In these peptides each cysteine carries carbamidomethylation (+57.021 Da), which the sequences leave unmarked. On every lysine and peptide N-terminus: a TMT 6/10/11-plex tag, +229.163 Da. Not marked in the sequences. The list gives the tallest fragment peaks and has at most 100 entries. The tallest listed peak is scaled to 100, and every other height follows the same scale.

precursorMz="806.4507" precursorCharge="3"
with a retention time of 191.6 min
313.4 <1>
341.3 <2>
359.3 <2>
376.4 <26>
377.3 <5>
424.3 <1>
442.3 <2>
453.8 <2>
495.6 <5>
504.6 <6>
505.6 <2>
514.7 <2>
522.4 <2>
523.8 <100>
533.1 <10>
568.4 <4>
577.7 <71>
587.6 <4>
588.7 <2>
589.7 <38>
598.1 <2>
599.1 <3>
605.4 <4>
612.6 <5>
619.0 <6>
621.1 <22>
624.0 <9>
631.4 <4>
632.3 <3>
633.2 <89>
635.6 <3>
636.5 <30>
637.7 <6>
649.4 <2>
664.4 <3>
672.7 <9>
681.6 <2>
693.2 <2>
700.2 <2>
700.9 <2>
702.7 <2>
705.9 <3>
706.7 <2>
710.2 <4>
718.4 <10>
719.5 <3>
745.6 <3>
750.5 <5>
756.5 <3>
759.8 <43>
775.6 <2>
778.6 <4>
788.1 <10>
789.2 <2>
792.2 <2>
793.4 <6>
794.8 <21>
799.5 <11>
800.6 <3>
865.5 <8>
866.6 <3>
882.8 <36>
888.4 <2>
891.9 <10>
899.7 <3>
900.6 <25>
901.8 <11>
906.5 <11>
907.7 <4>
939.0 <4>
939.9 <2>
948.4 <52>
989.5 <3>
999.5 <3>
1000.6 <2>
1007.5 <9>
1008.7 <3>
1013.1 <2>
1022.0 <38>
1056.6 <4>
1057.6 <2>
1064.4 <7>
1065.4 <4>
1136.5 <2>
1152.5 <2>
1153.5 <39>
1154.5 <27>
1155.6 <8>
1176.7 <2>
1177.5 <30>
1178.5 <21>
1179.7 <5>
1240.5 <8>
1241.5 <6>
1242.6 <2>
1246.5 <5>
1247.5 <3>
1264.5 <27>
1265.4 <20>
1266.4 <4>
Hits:
#1 N(+0.98)TFAEITGLSPGVTYLFK (0.90)
Modified residues: deamidation on N1 | Calculated mass: 2416.3296 Da | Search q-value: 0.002 | Species: Mus musculus
Interpreted peaks: y1 376.4 | y1 M+1 377.3 | b8^2+ 533.1 | y8^2+ 577.7 | b9^2+ 589.7 | y9^2+ 621.1 | b10-18^2+ 624.0 | b10^2+ 633.2 | y3 636.5 | y3 M+1 637.7 | b4 664.4 | b11-18^2+ 672.7 | y11^2+ 705.9 | y12^2+ 756.5 | b13^2+ 759.8 | b5 793.4 | y4 799.5 | y4 M+1 800.6 | b15-18^2+ 882.8 | b15^2+ 891.9 | y5 900.6 | b6 906.5 | b6 M+1 907.7 | b16^2+ 948.4 | y6 999.5 | y6 M+1 1000.6 | b7 1007.5 | b17^2+ 1022.0 | y7 1056.6 | y7 M+1 1057.6 | b8 1064.4 | b8 M+1 1065.4 | y8 1153.5 | y8 M+1 1154.5 | b9 1177.5 | b9 M+1 1178.5 | y9 1240.5 | y9 M+1 1241.5 | b10 1264.5 | b10 M+1 1265.4

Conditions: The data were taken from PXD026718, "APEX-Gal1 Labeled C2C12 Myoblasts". Source organism: Mus musculus. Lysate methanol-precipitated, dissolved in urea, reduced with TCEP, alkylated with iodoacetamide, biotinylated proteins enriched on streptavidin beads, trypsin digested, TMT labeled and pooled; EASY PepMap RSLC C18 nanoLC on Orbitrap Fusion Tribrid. Sample details: strain: C2C12; material: myoblast cells; treatment: APEX-galectin-1 proximity labeling; extract: streptavidin enrichment of biotinylated proteins. The proteins were cleaved with trypsin. The instrument was Orbitrap Fusion, and the fragmentation method was CID. Fragment tolerance: 0.5 m/z.